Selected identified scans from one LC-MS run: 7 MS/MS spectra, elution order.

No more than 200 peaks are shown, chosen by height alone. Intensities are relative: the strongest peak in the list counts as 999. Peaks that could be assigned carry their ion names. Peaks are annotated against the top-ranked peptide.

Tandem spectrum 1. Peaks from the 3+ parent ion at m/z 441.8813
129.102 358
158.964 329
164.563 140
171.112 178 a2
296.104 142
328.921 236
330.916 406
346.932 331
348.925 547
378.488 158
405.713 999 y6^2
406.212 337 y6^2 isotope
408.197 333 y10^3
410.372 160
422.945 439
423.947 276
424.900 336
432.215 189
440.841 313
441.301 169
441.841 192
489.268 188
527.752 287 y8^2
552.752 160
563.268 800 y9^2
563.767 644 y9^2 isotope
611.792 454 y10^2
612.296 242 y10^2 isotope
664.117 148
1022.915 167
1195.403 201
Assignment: TPAEDYRTQSR (confidence 0.90)
Calculated mass: 1322.6215 Da
Matched intensity: 43%
Bond coverage: 4 of 10
Protein's organism: Bacillus atrophaeus
Neutral mass: 1322.622 Da

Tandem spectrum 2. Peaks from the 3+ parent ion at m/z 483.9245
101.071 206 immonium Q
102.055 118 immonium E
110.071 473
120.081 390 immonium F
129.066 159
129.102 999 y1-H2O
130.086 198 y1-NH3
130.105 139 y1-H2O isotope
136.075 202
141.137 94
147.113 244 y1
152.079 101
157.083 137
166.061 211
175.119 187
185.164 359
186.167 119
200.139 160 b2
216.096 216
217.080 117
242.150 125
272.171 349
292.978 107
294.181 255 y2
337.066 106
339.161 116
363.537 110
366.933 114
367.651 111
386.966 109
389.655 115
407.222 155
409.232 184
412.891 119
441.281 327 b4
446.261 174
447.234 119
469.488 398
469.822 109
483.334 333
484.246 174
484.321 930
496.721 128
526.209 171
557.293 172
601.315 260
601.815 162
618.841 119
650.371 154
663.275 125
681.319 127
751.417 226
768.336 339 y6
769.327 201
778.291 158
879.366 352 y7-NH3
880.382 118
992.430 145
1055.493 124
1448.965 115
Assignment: AKQLIQSEEEFK (confidence 0.99)
Calculated mass: 1448.7511 Da
Matched intensity: 29%
Bond coverage: 5 of 11
Protein's organism: Bacillus atrophaeus
Neutral mass: 1448.752 Da

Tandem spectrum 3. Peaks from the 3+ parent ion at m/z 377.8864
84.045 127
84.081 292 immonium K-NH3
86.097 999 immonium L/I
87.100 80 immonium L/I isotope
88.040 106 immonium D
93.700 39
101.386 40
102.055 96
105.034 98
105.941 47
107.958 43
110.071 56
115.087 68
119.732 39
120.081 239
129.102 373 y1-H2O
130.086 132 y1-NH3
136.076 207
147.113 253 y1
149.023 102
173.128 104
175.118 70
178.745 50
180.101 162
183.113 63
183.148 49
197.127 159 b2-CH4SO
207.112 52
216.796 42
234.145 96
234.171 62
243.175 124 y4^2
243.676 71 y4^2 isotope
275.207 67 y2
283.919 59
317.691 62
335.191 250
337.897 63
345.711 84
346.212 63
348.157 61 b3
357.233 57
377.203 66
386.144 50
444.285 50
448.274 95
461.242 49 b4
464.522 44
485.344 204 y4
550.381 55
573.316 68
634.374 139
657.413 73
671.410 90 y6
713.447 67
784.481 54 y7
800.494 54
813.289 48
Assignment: IM(+15.99)SLADPLKK (confidence 0.99)
Calculated mass: 1130.6369 Da
Matched intensity: 48%
Bond coverage: 5 of 9
Protein's organism: Bacillus atrophaeus
Neutral mass: 1130.637 Da

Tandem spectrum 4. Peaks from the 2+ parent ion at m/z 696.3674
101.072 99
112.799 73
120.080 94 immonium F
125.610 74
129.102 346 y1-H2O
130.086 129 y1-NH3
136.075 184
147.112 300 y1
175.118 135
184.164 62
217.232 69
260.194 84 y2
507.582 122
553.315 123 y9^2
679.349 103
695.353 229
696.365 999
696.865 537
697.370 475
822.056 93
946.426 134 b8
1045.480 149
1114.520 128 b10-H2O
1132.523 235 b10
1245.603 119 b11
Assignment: GNDQVRFEVSIK (confidence 0.90)
Calculated mass: 1390.7205 Da
Matched intensity: 33%
Bond coverage: 4 of 11
Protein's organism: Bacillus atrophaeus
Neutral mass: 1390.720 Da

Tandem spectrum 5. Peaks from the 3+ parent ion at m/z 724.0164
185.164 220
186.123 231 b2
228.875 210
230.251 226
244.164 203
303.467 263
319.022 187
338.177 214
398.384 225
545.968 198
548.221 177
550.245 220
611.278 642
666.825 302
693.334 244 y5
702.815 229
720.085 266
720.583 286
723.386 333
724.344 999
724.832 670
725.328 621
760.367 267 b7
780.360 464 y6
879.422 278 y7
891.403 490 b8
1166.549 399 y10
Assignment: GKAQPDYMLGTEVSM(+15.99)YHVK (confidence 0.90)
Calculated mass: 2169.0235 Da
Matched intensity: 26%
Bond coverage: 7 of 18
Protein's organism: Bacillus atrophaeus
Neutral mass: 2169.027 Da

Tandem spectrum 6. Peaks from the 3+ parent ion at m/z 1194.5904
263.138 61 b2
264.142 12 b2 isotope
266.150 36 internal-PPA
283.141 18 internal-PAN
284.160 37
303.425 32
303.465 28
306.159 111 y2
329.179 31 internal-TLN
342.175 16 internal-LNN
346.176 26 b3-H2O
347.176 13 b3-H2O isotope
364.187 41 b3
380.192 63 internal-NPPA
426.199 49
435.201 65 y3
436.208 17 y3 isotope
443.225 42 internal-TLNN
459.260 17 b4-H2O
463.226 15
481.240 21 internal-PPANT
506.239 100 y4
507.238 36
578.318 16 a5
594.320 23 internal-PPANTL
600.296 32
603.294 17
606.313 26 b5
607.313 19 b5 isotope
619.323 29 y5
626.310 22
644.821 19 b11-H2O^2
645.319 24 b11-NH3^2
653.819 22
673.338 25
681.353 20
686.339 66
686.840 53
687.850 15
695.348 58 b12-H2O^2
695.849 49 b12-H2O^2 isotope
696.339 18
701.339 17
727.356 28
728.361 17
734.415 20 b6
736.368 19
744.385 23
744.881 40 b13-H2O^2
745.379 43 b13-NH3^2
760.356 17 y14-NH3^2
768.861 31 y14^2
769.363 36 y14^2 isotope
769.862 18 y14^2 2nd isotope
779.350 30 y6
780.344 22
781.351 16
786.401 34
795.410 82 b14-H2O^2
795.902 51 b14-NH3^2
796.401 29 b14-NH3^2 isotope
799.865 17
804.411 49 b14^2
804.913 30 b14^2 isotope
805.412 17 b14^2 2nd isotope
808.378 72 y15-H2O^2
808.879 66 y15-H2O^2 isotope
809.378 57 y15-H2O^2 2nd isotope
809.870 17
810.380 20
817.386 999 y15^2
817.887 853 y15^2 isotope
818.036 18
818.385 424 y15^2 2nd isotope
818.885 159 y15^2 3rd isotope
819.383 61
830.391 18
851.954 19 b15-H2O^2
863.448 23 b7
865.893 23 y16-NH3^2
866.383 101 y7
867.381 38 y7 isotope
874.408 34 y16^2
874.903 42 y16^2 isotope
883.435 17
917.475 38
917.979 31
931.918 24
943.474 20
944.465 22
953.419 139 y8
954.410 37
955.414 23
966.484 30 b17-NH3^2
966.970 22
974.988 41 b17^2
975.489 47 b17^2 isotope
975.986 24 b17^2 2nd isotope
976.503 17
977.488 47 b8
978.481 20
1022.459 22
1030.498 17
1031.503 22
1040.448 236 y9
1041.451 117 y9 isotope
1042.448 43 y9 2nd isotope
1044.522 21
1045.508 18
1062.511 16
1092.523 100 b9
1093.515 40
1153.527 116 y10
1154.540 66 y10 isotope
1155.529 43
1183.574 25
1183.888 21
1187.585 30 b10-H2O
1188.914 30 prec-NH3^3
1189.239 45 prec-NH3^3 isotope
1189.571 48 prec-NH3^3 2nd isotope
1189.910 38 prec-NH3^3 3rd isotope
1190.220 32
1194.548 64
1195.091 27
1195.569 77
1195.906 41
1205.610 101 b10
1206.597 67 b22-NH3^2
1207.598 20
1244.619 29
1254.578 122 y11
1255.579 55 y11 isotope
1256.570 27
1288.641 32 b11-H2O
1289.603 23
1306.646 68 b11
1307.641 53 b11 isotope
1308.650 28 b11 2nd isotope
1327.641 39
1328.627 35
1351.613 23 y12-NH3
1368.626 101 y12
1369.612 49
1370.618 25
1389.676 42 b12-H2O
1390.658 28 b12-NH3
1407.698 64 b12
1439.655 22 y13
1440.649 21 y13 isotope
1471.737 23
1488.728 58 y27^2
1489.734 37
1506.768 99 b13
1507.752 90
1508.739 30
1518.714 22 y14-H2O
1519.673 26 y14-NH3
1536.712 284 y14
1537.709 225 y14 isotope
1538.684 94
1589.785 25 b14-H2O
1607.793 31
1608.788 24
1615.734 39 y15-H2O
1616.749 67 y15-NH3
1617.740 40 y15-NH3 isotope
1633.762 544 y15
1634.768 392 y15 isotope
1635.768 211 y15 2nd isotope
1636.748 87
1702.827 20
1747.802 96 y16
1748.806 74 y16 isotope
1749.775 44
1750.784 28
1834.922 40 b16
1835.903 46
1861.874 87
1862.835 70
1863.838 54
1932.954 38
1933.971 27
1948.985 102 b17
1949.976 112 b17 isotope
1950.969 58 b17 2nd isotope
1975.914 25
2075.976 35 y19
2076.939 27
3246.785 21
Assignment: YVTLEKENDITTVTLNNPPANTLSSSC(+57.02)IAEMR (confidence 0.99)
Calculated mass: 3580.7389 Da
Matched intensity: 77%
Bond coverage: 27 of 31
Protein's organism: Bacillus atrophaeus
Neutral mass: 3580.749 Da

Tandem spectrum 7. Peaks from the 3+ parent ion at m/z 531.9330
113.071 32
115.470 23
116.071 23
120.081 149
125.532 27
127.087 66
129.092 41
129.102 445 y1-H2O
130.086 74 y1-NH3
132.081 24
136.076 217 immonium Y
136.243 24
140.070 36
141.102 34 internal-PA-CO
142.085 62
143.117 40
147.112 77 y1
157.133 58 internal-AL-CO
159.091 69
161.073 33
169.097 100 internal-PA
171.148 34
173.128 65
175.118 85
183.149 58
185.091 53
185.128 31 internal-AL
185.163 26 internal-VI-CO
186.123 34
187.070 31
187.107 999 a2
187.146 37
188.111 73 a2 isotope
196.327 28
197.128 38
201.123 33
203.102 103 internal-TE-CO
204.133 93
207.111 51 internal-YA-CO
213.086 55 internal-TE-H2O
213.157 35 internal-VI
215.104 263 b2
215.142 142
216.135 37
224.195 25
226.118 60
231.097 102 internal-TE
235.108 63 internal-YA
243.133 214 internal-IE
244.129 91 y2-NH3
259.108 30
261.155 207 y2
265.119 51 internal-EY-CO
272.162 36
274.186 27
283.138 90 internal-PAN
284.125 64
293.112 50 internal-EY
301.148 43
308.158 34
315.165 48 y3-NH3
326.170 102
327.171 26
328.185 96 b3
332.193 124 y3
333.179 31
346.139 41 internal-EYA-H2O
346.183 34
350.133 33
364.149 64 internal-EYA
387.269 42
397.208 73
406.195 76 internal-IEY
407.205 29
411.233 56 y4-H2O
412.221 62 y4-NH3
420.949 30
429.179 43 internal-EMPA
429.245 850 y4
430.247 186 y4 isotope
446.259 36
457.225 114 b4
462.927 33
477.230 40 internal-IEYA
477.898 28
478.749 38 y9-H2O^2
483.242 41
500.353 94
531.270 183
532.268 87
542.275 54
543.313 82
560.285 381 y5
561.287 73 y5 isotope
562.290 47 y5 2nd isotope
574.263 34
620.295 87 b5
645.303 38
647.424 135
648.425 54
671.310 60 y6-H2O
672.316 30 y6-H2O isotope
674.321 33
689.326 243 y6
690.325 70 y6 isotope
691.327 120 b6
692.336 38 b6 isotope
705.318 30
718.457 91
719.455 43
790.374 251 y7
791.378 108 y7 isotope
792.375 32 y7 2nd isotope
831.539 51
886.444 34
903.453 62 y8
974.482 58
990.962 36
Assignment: DVIEYALTEMPANK (confidence 0.99)
Calculated mass: 1592.7756 Da
Matched intensity: 67%
Bond coverage: 12 of 13
Protein's organism: Bacillus atrophaeus
Neutral mass: 1592.777 Da

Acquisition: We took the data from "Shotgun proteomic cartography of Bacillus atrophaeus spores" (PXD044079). Sample from Bacillus atrophaeus ATCC 9372. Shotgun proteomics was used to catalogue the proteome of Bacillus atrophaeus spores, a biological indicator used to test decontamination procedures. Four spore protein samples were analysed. Recorded for this sample: strain: ATCC 9372; material: spores; extract: SDS-PAGE single band, trypsin digest. The sample was digested using trypsin. Acquisition instrument: Q Exactive HF.